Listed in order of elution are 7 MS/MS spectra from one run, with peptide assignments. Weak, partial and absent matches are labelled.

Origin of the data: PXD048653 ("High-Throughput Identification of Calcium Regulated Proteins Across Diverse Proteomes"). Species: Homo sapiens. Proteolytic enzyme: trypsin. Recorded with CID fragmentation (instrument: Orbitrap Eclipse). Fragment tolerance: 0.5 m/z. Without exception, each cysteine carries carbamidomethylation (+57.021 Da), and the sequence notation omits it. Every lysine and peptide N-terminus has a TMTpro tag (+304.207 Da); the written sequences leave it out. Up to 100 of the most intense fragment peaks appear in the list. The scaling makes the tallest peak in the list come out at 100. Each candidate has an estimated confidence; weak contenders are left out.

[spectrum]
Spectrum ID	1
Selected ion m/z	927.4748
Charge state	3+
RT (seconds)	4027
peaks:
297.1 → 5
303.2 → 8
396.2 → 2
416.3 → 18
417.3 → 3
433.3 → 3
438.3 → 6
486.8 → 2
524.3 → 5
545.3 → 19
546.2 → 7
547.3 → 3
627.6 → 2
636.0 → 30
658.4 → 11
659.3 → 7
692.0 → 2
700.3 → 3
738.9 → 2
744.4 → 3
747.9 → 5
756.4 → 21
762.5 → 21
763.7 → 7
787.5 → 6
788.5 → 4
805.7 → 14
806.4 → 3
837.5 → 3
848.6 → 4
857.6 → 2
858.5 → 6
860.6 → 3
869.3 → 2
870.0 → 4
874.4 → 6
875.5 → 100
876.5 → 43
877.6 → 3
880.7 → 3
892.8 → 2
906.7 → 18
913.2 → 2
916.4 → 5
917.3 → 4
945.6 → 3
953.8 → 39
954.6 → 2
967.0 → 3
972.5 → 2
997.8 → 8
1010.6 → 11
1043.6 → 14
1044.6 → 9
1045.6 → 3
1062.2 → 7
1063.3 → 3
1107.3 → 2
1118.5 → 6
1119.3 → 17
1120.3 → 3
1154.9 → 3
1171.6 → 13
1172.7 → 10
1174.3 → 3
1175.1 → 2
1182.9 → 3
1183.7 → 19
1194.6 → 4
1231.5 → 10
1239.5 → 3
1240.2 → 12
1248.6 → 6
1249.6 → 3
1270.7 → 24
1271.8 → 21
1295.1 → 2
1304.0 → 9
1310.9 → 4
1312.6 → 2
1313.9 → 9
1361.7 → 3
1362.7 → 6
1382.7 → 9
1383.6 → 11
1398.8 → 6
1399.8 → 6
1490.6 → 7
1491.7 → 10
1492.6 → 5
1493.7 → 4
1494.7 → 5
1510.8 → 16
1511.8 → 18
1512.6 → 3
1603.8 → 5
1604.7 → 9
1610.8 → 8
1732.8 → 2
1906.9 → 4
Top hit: QNSQLPAQVQN[Ammonia-loss]GPSQEELEIQR
Assignment confidence: 0.50
Close rivals: QNSQLPAQVQNGPSQ[Ammonia-loss]EELEIQR (confidence 0.10); none of these (confidence 0.40)
Matched peaks (best match):
303.2: y(2)
416.3: y(3)
545.3: y(4)
658.4: y(5)
787.5: y(6)
1382.7: y(12)
692.0: y(12) 2+
1510.8: y(13)
805.7: y(14) 2+
953.8: y(17) 2+
433.3: b(1)
762.5: b(4)
875.5: b(5)
972.5: b(6)
1043.6: b(7)
1171.6: b(8)
1270.7: b(9)
636.0: b(9) 2+
1398.8: b(10)
1062.2: b(17) 2+
1304.0: b(21) 2+
744.4: b(4)-H2O
857.6: b(5)-H2O
858.5: b(5)-NH3
417.3: y(3) iso1
546.2: y(4) iso1
763.7: b(4) iso1
876.5: b(5) iso1
1172.7: b(8) iso1
1271.8: b(9) iso1
1399.8: b(10) iso1
1511.8: y(13) iso1

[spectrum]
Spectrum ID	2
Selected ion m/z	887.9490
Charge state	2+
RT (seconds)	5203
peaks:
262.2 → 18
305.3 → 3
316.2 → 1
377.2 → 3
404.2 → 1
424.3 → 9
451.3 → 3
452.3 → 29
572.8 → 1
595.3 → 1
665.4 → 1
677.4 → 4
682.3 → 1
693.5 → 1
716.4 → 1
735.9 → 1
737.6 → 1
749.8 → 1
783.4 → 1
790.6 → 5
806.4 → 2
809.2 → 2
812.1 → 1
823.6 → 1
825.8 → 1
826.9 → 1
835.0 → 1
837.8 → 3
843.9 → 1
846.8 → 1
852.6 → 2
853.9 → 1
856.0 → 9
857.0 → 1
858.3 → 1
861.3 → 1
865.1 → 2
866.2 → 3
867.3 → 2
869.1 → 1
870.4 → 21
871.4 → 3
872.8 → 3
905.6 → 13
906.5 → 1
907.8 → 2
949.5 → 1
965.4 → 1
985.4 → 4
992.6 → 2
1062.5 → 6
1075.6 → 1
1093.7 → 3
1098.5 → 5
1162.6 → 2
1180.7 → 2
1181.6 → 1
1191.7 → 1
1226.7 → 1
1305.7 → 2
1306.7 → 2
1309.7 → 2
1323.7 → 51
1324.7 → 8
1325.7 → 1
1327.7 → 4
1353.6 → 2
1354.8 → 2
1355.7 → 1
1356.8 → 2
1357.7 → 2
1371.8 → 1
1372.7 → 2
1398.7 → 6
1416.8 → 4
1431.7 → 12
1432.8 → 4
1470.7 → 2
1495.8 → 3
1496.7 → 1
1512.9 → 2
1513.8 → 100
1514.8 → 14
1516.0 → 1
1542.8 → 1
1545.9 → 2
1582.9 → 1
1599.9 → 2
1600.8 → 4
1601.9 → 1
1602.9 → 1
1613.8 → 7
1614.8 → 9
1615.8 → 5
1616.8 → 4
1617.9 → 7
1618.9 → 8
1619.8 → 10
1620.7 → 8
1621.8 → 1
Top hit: FPQLDSTSFAN[Deamidated]SR
Assignment confidence: 0.99
PTMs: deamidation on N11
Calculated mass: 1773.8858 Da
Mass error: -1.3 ppm
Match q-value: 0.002
Organism: Homo sapiens
Matched peaks:
262.2: y(2)
377.2: y(3)
870.4: y(8)
985.4: y(9)
1098.5: y(10)
1323.7: y(12)
452.3: b(1)
677.4: b(3)
790.6: b(4)
905.6: b(5)
992.6: b(6)
1093.7: b(7)
1180.7: b(8)
1327.7: b(9)
1398.7: b(10)
1513.8: b(11)
1600.8: b(12)
1162.6: b(8)-H2O
1495.8: b(11)-H2O
424.3: a(1)
871.4: y(8) iso1
906.5: b(5) iso1
1181.6: b(8) iso1
1324.7: y(12) iso1
1514.8: b(11) iso1
1601.9: b(12) iso1

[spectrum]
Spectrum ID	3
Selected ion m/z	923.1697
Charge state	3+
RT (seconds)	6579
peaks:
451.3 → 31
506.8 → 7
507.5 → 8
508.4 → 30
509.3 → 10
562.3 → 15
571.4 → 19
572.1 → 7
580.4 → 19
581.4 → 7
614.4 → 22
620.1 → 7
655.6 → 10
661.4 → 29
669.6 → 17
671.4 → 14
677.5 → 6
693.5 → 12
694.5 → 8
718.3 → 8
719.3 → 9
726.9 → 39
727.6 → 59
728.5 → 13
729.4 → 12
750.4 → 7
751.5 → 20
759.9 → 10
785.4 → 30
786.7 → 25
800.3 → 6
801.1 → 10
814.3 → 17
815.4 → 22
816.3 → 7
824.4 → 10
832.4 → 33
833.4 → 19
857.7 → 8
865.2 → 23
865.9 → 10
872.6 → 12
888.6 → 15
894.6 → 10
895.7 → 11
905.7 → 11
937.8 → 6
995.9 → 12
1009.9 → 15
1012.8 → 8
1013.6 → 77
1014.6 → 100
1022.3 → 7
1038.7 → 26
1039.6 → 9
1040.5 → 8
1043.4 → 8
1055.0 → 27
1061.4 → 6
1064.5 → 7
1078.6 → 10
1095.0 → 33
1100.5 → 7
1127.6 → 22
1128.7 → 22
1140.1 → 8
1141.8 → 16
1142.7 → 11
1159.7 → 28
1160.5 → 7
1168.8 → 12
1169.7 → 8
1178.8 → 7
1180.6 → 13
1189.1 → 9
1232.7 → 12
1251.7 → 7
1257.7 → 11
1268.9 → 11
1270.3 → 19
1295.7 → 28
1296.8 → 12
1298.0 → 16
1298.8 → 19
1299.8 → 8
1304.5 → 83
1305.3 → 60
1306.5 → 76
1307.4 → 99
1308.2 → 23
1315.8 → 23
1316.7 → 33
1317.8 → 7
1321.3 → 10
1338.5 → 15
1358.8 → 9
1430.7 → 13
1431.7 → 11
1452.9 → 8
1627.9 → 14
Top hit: STSKEPVDFEQW[Dioxidation]IEK
Assignment confidence: 0.90
PTMs: dioxidation on W12
Calculated mass: 2766.4898 Da
Mass error: -0.9 ppm
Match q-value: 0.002
Organism: Homo sapiens
Matched peaks:
451.3: y(1)
693.5: y(3)
1168.8: y(6)
1315.8: y(7)
1430.7: y(8)
814.3: y(10) 2+
1189.1: y(14) 2+
1012.8: b(4)
506.8: b(4) 2+
1141.8: b(5)
571.4: b(5) 2+
620.1: b(6) 2+
669.6: b(7) 2+
1452.9: b(8)
726.9: b(8) 2+
800.3: b(9) 2+
865.2: b(10) 2+
894.6: y(4)-NH3
562.3: b(3)-H2O or y(2)-H2O
580.4: y(2) or b(3)
1095.0: y(12) 2+ or b(13) 2+
1142.7: b(5) iso1
1169.7: y(6) iso1
1431.7: y(8) iso1

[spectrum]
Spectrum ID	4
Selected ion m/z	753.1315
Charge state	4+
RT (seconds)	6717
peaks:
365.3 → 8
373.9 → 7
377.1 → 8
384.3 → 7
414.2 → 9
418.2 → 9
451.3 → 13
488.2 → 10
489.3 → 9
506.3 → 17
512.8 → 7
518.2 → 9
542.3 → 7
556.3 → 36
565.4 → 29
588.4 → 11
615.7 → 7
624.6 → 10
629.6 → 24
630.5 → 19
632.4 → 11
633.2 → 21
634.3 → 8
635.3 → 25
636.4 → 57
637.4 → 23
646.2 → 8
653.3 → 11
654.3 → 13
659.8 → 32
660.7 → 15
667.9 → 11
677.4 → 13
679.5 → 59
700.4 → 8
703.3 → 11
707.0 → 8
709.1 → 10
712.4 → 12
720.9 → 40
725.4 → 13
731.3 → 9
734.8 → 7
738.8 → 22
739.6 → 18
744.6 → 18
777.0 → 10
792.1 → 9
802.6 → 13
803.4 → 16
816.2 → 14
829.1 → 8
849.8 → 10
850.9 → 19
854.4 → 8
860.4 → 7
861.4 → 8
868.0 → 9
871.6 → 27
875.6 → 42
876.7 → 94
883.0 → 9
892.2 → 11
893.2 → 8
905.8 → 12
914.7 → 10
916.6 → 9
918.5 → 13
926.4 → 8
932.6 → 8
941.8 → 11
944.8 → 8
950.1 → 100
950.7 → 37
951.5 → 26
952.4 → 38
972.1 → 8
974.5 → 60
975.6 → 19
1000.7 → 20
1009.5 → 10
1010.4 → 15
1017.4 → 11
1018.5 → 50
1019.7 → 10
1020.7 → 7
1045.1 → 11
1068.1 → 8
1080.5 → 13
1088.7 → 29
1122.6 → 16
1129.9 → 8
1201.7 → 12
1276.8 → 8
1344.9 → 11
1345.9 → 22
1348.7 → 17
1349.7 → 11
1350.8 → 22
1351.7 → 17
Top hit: NVNNEVHFFENNNFNTIANK and a sodium ion in place of a proton (+21.982 Da), position not fixed by the fragments
Assignment confidence: 0.90
Organism: Homo sapiens
Matched peaks:
451.3: y(1)
565.4: y(2)
636.4: y(3)
876.7: y(12) 2+
1018.5: y(14) 2+
679.5: y(14) 3+
1068.1: y(15) 2+
632.4: b(3)
373.9: b(4) 2+
875.6: b(5)
974.5: b(6)
1080.5: b(15) 2+
556.3: b(7) 2+ or y(7) 2+
950.1: y(13) 2+ or b(13) 2+
637.4: y(3) iso1
975.6: b(6) iso1

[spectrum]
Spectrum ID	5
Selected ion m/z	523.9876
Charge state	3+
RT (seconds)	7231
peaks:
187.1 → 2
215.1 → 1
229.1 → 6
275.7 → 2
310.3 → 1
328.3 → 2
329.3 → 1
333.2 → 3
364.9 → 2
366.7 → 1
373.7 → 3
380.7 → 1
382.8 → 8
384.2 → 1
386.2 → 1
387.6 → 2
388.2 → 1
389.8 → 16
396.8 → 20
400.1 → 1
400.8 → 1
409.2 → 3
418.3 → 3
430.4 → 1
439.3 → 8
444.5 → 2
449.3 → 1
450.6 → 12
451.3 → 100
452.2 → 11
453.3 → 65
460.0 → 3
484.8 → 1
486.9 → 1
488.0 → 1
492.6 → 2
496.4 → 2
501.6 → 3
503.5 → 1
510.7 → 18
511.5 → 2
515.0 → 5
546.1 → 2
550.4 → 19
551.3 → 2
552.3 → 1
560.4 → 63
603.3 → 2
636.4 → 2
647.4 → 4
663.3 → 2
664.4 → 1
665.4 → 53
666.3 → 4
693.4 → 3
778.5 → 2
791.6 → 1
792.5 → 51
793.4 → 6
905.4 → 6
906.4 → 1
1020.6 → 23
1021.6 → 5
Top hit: LW[Dioxidation]GVIDVK
Assignment confidence: 0.90
PTMs: dioxidation on W2
Calculated mass: 1568.9423 Da
Mass error: -0.9 ppm
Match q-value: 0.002
Organism: Homo sapiens
Matched peaks:
451.3: y(1)
550.4: y(2)
665.4: y(3)
333.2: y(3) 2+
389.8: y(4) 2+
439.3: y(5) 2+
418.3: b(1)
693.4: b(3)
792.5: b(4)
396.8: b(4) 2+
905.4: b(5)
453.3: b(5) 2+
1020.6: b(6)
510.7: b(6) 2+
560.4: b(7) 2+
647.4: y(3)-H2O
452.2: y(1) iso1
551.3: y(2) iso1
666.3: y(3) iso1
793.4: b(4) iso1
906.4: b(5) iso1
1021.6: b(6) iso1

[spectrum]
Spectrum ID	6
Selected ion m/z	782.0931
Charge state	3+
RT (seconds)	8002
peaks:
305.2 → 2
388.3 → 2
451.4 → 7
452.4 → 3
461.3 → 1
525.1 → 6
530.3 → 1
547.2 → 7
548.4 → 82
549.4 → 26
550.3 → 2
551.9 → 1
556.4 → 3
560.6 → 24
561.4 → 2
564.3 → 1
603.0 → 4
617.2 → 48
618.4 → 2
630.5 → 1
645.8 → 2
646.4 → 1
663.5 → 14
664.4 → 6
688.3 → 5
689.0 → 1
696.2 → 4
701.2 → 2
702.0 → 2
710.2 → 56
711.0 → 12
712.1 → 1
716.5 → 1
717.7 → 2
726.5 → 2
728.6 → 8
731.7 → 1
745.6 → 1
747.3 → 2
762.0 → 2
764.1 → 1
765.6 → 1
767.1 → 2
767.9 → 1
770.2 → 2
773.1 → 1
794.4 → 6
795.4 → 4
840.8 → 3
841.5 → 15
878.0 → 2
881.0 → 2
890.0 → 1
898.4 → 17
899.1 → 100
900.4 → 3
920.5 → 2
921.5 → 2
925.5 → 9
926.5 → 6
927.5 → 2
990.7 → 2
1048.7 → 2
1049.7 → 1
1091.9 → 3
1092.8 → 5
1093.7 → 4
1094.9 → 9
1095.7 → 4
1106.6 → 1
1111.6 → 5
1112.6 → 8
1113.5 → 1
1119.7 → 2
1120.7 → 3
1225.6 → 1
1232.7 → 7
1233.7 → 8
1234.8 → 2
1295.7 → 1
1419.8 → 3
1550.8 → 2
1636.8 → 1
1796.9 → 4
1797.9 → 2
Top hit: RMNTLQAIWMMDPK via the M+1 peak
Assignment confidence: 0.70
Close rivals: RMN[Deamidated]TLQAIWMMDPK (confidence 0.20); RMNTLQ[Deamidated]AIWMMDPK (confidence 0.05)
Organism: Homo sapiens
Matched peaks (best match):
451.4: y(1)
548.4: y(2)
663.5: y(3)
794.4: y(4)
925.5: y(5)
1111.6: y(6)
556.4: y(6) 2+
1295.7: y(8)
525.1: b(6) 2+
1119.7: b(7)
560.6: b(7) 2+
1232.7: b(8)
617.2: b(8) 2+
710.2: b(9) 2+
840.8: b(11) 2+
898.4: b(12) 2+
549.4: y(2) iso1
664.4: y(3) iso1
795.4: y(4) iso1
926.5: y(5) iso1

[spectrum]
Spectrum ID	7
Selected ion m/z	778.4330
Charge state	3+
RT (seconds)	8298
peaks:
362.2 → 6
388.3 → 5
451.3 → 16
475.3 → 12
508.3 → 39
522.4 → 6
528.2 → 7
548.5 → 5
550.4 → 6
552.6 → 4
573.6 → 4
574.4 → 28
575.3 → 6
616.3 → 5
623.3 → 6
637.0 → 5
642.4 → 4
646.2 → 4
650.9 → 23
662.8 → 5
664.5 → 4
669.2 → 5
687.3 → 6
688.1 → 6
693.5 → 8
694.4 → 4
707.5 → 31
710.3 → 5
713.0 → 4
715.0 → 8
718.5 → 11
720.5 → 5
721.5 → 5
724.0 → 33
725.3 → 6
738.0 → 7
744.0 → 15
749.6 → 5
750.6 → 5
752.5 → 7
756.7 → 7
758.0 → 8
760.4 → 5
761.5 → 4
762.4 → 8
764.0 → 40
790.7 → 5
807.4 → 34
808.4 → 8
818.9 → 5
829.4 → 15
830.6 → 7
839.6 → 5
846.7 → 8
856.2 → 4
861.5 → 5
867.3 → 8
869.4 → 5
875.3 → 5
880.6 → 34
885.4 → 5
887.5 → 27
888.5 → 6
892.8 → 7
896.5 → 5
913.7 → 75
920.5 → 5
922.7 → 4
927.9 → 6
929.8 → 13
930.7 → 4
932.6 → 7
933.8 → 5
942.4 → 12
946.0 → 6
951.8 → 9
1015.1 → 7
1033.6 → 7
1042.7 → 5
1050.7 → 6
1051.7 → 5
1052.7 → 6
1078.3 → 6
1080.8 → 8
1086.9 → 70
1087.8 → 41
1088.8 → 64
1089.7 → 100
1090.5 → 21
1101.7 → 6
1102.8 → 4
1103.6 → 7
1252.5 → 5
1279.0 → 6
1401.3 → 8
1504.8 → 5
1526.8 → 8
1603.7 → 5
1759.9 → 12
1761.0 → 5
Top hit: GLVPTDYVEILPSDGK, carrying a sodium ion in place of a proton (+21.982 Da) at an undetermined site
Assignment confidence: 0.90
Organism: Homo sapiens
Matched peaks:
451.3: y(1)
508.3: y(2)
623.3: y(3)
807.4: y(5)
920.5: y(6)
1033.6: y(7)
724.0: y(10) 2+
1759.9: y(13)
880.6: y(13) 2+
929.8: y(14) 2+
362.2: b(1)
475.3: b(2)
574.4: b(3)
887.5: b(6)
650.9: b(9) 2+
707.5: b(10) 2+
1526.8: b(11)
764.0: b(11) 2+
913.7: b(14) 2+
942.4: b(15) 2+
808.4: y(5) iso1
888.5: b(6) iso1
1761.0: y(13) iso1